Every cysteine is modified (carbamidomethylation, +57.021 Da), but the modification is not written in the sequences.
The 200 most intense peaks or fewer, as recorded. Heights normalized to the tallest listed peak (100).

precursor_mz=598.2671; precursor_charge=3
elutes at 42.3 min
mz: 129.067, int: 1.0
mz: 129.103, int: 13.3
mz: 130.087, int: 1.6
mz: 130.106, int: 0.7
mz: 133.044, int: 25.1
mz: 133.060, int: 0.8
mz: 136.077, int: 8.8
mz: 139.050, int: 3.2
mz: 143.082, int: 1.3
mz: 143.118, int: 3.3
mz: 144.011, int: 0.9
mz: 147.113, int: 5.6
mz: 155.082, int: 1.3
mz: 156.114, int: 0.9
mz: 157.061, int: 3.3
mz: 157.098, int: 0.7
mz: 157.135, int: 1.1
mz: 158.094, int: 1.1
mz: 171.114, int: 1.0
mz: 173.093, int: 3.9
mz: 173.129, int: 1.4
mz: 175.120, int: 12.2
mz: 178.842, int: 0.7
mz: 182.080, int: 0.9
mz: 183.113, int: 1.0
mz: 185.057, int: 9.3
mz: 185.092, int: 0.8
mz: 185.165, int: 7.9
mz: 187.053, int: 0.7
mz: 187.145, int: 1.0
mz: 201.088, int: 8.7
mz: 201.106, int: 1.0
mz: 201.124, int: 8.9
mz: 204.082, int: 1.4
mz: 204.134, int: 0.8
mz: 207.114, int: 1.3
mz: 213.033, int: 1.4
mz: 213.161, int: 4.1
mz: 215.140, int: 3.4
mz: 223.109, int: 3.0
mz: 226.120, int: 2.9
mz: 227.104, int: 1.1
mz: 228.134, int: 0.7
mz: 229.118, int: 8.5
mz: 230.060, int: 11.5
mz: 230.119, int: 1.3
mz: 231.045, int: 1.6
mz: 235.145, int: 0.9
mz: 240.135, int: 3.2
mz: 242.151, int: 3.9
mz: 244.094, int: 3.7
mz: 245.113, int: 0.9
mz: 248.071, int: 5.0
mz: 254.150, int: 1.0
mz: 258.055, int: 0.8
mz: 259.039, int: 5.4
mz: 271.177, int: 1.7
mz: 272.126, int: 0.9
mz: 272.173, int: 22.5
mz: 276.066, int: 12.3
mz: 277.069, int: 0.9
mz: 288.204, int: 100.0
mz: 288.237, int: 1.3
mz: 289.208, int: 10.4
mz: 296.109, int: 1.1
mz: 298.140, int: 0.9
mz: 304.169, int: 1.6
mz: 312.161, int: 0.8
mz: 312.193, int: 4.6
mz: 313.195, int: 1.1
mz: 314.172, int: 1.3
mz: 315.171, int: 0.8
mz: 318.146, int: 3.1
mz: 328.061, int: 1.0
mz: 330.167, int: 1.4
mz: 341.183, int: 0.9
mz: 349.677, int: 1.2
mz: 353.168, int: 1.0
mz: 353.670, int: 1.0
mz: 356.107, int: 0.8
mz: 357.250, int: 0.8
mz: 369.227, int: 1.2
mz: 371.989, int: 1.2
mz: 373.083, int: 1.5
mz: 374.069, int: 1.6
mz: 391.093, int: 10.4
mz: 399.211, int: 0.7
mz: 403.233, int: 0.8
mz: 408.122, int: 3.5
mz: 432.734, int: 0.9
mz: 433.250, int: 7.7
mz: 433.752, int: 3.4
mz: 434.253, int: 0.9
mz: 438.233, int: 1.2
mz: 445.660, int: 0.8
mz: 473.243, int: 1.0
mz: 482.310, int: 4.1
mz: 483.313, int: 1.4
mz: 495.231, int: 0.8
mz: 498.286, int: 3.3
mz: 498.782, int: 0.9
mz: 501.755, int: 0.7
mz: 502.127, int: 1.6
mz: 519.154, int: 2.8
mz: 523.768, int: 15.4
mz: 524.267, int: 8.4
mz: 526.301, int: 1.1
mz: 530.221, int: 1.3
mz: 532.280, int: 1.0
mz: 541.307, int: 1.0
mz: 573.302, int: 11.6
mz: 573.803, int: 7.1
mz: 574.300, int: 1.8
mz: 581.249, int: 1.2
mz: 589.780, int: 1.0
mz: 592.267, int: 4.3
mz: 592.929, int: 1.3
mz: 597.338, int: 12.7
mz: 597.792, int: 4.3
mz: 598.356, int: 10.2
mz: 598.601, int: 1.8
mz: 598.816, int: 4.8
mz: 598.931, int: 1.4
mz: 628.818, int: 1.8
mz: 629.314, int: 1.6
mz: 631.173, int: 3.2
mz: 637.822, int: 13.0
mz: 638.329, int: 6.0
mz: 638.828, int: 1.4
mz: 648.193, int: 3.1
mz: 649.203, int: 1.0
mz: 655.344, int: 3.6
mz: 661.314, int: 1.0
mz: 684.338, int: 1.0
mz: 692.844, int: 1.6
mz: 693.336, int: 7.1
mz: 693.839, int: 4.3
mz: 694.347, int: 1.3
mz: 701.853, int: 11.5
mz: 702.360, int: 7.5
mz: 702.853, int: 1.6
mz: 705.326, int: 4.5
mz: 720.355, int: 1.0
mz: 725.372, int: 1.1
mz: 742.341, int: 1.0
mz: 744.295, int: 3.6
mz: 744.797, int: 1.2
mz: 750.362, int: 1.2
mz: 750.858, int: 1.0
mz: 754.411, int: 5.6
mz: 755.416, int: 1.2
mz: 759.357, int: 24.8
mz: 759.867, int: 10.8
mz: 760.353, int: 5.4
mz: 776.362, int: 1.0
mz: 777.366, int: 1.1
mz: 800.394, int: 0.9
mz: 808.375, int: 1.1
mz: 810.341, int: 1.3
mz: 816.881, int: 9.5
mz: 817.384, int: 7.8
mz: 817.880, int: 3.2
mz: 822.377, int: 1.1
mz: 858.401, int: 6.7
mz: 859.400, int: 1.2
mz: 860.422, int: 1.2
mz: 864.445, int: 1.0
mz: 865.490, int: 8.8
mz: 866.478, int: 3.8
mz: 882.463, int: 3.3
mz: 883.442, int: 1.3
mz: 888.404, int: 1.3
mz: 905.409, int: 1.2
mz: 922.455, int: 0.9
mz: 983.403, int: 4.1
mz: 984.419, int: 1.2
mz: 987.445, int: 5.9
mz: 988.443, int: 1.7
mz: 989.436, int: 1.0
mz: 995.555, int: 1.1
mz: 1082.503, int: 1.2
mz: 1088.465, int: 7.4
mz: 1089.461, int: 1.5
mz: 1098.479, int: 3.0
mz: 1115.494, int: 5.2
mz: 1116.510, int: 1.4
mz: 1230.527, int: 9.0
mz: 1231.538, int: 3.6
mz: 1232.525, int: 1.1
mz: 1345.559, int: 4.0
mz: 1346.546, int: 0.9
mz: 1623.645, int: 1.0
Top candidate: CDDQEVTQREEDIR (very strong, 99%)
Mods: only the fixed ones
Calculated monoisotopic mass: 1791.7694 Da
Error: +5.6 ppm
Intensity explained: 47%
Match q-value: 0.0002
Source protein: Nicotinamide N-methyltransferase (NEMVEDRAFT_v1g209258, A7SAG4)
Taxon: Nematostella vectensis
Precursor neutral mass: 1791.779 Da
Order taken from the database: Q8-R9
Fragment assignments: 175.120 (y(1)+ +R), 288.204 (y(2)+ +I), 403.233 (y(3)+ +D), 532.280 (y(4)+ +E), 661.314 (y(5)+ +E), 473.243 (y(7)++ +QR), 523.768 (y(8)++ +T), 573.302 (y(9)++ +V), 637.822 (y(10)++ +E), 701.853 (y(11)++ +Q), 816.881 (y(13)++ +DD), 276.066 (b(2)+ +CD), 391.093 (b(3)+ +D), 519.154 (b(4)+ +Q), 648.193 (b(5)+ +E), 158.094 (y(1)-NH3+), 271.177 (y(2)-NH3+), 800.394 (y(6)-NH3+), 628.818 (y(10)-H2O++), 692.844 (y(11)-H2O++), 693.336 (y(11)-NH3++), 750.362 (y(12)-H2O++), 808.375 (y(13)-NH3++), 258.055 (b(2)-H2O+), 373.083 (b(3)-H2O+), 502.127 (b(4)-NH3+), 631.173 (b(5)-NH3+), 744.295 (b(12)-H2O++), 133.044 (a(1)+), 248.071 (a(2)+), 592.267 (prec-H2O+++), 173.129 (internal VT-CO), 183.113 (internal VT-H2O), 201.124 (internal VT), 229.118 (internal EV), 244.094 (internal DQ), 330.167 (internal EVT), 530.221 (internal REED), 230.119 (internal EV iso1), 277.069 (b(2)+ iso1), 289.208 (y(2)+ iso1), 524.267 (y(8)++ iso1), 573.803 (y(9)++ iso1), 574.300 (y(9)++ iso2), 629.314 (y(10)-H2O++ iso1), 638.329 (y(10)++ iso1), 638.828 (y(10)++ iso2), 693.839 (y(11)-NH3++ iso1), 694.347 (y(11)-NH3++ iso2), 702.360 (y(11)++ iso1), 744.797 (b(12)-H2O++ iso1), 750.858 (y(12)-H2O++ iso1), 817.384 (y(13)++ iso1), 817.880 (y(13)++ iso2)

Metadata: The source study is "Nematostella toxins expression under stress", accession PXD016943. The sample was obtained from Nematostella vectensis. The sample: material: whole polyps (3 females pooled); strain: North Carolina population; treatment: control (20 °C, normal conditions). The protease used was trypsin. The fragmentation method was HCD, and the measurements were made on Q Exactive.